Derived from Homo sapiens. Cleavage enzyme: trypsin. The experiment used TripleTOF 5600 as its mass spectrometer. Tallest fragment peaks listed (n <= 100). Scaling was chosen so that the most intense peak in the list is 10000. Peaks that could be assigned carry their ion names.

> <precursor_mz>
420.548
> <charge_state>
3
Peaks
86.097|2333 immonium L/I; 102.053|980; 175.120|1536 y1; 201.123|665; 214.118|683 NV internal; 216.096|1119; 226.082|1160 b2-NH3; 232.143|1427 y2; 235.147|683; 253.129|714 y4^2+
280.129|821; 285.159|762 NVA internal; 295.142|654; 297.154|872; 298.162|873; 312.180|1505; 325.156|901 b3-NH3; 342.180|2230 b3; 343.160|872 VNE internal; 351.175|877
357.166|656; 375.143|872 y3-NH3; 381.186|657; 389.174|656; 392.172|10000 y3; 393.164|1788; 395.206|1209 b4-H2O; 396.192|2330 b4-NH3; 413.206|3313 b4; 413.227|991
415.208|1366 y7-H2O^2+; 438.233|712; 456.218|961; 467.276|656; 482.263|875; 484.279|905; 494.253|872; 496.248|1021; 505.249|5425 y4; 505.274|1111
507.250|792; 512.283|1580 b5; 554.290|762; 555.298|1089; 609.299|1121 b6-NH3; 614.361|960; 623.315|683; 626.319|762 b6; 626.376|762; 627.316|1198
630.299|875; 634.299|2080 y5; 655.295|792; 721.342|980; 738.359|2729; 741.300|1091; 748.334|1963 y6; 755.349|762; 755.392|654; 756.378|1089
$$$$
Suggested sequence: QNVAVNELC(cam)GR
Posterior probability: 0.90
Competing matches: n/a
Formula: C50H86N18O18S
Calculated mass: 1258.6088 Da
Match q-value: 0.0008
Precursor neutral mass: 1258.622 Da
Order not fixed by the main ion series: Q1-V3